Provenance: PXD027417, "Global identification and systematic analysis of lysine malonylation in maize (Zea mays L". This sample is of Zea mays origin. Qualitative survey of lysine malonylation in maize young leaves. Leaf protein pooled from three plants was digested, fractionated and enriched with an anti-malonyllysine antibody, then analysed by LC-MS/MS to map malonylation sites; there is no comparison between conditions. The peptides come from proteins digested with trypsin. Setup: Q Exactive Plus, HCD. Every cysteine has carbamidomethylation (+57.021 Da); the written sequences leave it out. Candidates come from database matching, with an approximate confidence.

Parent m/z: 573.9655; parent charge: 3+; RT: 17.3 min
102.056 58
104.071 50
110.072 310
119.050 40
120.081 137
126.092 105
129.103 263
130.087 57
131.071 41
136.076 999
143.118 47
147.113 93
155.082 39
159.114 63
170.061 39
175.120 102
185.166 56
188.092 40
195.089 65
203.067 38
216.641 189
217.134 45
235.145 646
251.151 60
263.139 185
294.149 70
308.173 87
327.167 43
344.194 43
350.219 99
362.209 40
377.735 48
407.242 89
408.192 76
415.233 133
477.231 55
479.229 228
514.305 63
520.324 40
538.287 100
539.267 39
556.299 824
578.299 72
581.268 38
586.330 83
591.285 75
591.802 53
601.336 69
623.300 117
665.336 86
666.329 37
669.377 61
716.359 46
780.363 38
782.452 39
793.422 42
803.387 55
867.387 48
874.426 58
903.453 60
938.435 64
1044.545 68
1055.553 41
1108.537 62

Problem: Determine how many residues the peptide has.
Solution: 16 amino acid residues.

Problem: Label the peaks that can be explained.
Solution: y1+ +K 147.113, y2+ +M[+15.9949] 294.149, y3+ +N 408.192, y4+ +A 479.229, y5+ +V 578.299, y6+ +S 665.336, y7+ +D 780.363, y8+ +S 867.387, y9+ +A 938.435, y11+ +GI 1108.537, y12++ +H 623.300, b2+ +YV 263.139, b3+ +V 362.209, b6+ +IHG 669.377, b7+ +I 782.452, b10+ +ASD 1055.553, y1-H2O+ 129.103, y1-NH3+ 130.087, y4-CH4SO+ 415.233, y5-CH4SO+ 514.305, y6-CH4SO+ 601.336, y7-CH4SO+ 716.359, y8-CH4SO+ 803.387, y9-CH4SO+ 874.426, y11-CH4SO+ 1044.545, b3-H2O+ 344.194, a2+ 235.145, int(HG) 195.089, int(SD) 203.067, int(IH) 251.151, int(IHG) 308.173, int(VIH) 350.219, int(VIHG) 407.242, imm. H 110.072, imm. Y 136.076, y6+ 13C 666.329

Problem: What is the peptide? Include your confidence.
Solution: YVVIHGIASDSVANM[+15.9949]K (99%)

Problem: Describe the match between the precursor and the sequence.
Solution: By calculation the m/z is 573.9627, which means an error of +4.9 ppm.

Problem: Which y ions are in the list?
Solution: y1, y2, y3, y4, y5, y6, y7, y8, y9, y11 and y12.

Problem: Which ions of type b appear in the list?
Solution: b2, b3, b6, b7 and b10.

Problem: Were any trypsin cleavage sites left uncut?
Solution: No.